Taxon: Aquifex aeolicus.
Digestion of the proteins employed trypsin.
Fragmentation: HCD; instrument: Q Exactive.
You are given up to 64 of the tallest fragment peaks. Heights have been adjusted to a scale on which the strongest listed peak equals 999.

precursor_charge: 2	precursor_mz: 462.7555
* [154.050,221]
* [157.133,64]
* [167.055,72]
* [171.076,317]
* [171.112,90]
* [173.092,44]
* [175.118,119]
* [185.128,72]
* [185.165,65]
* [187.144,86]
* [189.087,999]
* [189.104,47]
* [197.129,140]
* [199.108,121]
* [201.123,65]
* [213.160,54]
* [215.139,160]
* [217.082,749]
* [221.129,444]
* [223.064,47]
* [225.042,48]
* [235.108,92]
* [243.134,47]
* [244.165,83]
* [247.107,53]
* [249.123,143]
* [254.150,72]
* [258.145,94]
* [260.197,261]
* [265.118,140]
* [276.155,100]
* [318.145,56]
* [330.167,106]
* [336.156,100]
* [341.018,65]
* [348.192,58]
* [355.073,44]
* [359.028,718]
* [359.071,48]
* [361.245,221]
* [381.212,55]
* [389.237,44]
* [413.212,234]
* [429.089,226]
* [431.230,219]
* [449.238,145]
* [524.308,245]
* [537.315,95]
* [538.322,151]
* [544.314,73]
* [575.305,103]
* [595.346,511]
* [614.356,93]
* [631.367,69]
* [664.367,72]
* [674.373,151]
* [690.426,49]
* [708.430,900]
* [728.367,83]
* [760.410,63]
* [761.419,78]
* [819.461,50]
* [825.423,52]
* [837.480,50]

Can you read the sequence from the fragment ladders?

The precursor's neutral mass is 923.496 Da, given m/z 462.7555 and charge 2+.

Here is the y series, read from the C-terminus and starting from water plus a proton (19.018):
y2 260.197: +241.179 = possibly K + L/I
y3 361.245: +101.048 = T
y4 524.308: +163.063 = Y
y5 595.346: +71.038 = A
y6 708.430: +113.084 = L/I
y7 837.480: +129.050 = E
End of the y ladder to MH+: 87.02 = S

From a start of one proton (1.007), the b ions read from the N-terminal end:
b2 217.082: +216.075 = possibly D + T, or E + S
b3 330.167: +113.085 = L/I

Putting the steps together: SELAYT[241.179]. This is not a full sequence. I and L are not distinguished.

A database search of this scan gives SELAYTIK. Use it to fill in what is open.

IK weighs 241.179, for the gap of 241.179.
The peptide's calculated mass is 923.496 Da.

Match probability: 99%
Labelled peaks: 157.133: internal LA-CO | 185.128: internal LA | 187.144: internal TI-CO | 189.087: a2 | 197.129: internal TI-H2O | 215.139: internal TI | 217.082: b2 | 235.108: internal AY | 243.134: internal EL | 247.107: internal YT-H2O | 260.197: y2 | 265.118: internal YT | 318.145: internal AYT-H2O | 330.167: b3 | 336.156: internal AYT | 348.192: internal LAY | 361.245: y3 | 449.238: internal LAYT | 524.308: y4 | 595.346: y5 | 690.426: y6-H2O | 708.430: y6 | 819.461: y7-H2O | 837.480: y7